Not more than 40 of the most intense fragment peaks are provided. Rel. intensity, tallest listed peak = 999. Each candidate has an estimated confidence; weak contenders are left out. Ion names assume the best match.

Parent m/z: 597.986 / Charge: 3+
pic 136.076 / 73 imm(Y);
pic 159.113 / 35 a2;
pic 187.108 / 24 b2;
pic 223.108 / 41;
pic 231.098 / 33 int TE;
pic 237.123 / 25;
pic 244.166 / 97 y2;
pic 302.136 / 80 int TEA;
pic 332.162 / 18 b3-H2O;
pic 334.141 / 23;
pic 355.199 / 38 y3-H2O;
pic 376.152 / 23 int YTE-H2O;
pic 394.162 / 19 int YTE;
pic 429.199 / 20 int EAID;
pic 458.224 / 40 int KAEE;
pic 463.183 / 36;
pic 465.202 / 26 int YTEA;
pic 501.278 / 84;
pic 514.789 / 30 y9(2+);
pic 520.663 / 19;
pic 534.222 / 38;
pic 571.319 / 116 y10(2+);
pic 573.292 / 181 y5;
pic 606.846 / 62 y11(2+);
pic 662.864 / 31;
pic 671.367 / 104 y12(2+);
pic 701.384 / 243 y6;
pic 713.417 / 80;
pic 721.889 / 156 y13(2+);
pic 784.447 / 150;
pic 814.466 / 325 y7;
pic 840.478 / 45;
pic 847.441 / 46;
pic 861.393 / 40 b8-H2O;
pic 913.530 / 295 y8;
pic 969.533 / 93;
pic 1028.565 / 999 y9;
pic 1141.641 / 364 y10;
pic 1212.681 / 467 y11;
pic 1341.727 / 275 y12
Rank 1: VSYTEAIDVLKAEEPK (confidence 99%)
PTMs: none
Theoretical neutral mass: 1790.9302 Da
Explained intensity: 85%
Bond coverage: 11 of 15
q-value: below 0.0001
Source protein: asparagine--tRNA ligase (TGRH88_080960, A0A7J6K728)
Protein's organism: Toxoplasma gondii
Observed mass: 1790.936 Da
Order not shown by the fragments: V1-S2, A12-E14, P15-K16

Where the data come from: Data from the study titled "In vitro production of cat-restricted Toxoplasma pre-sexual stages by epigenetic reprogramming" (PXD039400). Organisms in this study: Homo sapiens and Toxoplasma gondii RH. Conditions of this sample: strain: RH AP2XII-1 mAID / AP2XI-2 mAID; material: infected human foreskin fibroblast cells; genotype: AP2XII-1 and AP2XI-2 conditional double knockdown (auxin-inducible degron); treatment: indole-3-acetic acid (AP2 depletion); time: 48 h; medium: DMEM with 10% fetal bovine serum. Cleavage enzyme: trypsin. Measurements were performed with Q Exactive HF as the instrument.